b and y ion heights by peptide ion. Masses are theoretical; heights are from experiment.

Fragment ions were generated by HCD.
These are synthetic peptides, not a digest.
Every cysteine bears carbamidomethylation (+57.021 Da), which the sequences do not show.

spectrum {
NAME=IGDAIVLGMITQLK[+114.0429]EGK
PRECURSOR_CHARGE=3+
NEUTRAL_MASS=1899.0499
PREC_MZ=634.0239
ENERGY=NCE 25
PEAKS
1331.735 -- 13.00 [y11]
1218.651 -- 26.00 [y10]
1161.630 -- 6.00 [y9]
1030.589 -- 20.00 [y8]
983.559 -- 9.00 [b10]
917.505 -- 64.01 [y7]
893.990 -- 100.00 [y16(2+)]
870.475 -- 28.00 [b9]
865.479 -- 32.01 [y15(2+)]
816.457 -- 20.00 [y6]
807.966 -- 18.99 [y14(2+)]
772.447 -- 37.99 [y13(2+)]
739.435 -- 13.00 [b8]
715.905 -- 64.01 [y12(2+)]
688.399 -- 25.00 [y5]
682.413 -- 6.00 [b7]
666.371 -- 35.01 [y11(2+)]
609.829 -- 20.00 [y10(2+)]
581.318 -- 9.00 [y9(2+)]
575.315 -- 29.00 [y4]
569.329 -- 31.01 [b6]
515.798 -- 7.00 [y8(2+)]
470.261 -- 17.00 [b5]
459.256 -- 11.00 [y7(2+)]
357.177 -- 36.01 [b4]
333.177 -- 15.00 [y3]
286.140 -- 18.01 [b3]
204.134 -- 11.00 [y2]
171.113 -- 25.00 [b2]
147.113 -- 6.00 [y1]
}

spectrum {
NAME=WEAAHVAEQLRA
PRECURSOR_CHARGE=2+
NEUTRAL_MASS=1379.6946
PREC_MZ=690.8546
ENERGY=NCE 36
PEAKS
1194.623 -- 17.00 [y11]
1065.580 -- 39.99 [y10]
994.543 -- 25.00 [y9]
923.506 -- 58.98 [y8]
786.447 -- 81.01 [y7]
687.378 -- 100.00 [y6]
616.341 -- 29.00 [y5]
597.815 -- 11.00 [y11(2+)]
595.262 -- 18.01 [b5]
533.294 -- 12.00 [y10(2+)]
487.299 -- 12.00 [y4]
462.257 -- 18.99 [y8(2+)]
387.166 -- 26.00 [b3]
316.129 -- 35.01 [b2]
}

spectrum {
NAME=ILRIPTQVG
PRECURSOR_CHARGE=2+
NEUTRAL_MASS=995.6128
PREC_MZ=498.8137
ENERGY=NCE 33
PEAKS
883.536 -- 5.00 [y8]
822.520 -- 100.00 [b7]
770.452 -- 12.00 [y7]
694.461 -- 29.00 [b6]
593.413 -- 2.00 [b5]
501.267 -- 3.00 [y5]
496.361 -- 23.00 [b4]
461.298 -- 3.00 [b8(2+)]
411.763 -- 10.00 [b7(2+)]
383.277 -- 22.00 [b3]
347.734 -- 9.00 [b6(2+)]
303.166 -- 2.00 [y3]
297.210 -- 7.00 [b5(2+)]
248.684 -- 1.00 [b4(2+)]
227.175 -- 6.00 [b2]
175.108 -- 27.00 [y2]
}

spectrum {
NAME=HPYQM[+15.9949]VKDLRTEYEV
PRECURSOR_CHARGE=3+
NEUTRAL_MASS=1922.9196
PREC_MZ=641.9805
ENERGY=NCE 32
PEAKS
1152.589 -- 26.00 [y9]
1024.495 -- 45.00 [y8]
909.468 -- 36.01 [y7]
903.928 -- 24.00 [b14(2+)]
893.938 -- 100.00 [y14(2+)]
845.411 -- 24.00 [y13(2+)]
839.406 -- 8.00 [b13(2+)]
796.384 -- 11.00 [y6]
772.345 -- 10.00 [b6]
763.880 -- 15.00 [y12(2+)]
757.875 -- 15.00 [b12(2+)]
673.276 -- 12.00 [b5]
576.798 -- 8.00 [y9(2+)]
526.241 -- 17.00 [b4]
508.237 -- 13.00 [b8(2+)]
337.142 -- 9.00 [b5(2+)]
263.624 -- 7.00 [b4(2+)]
235.119 -- 64.99 [b2]
118.086 -- 45.00 [y1]
}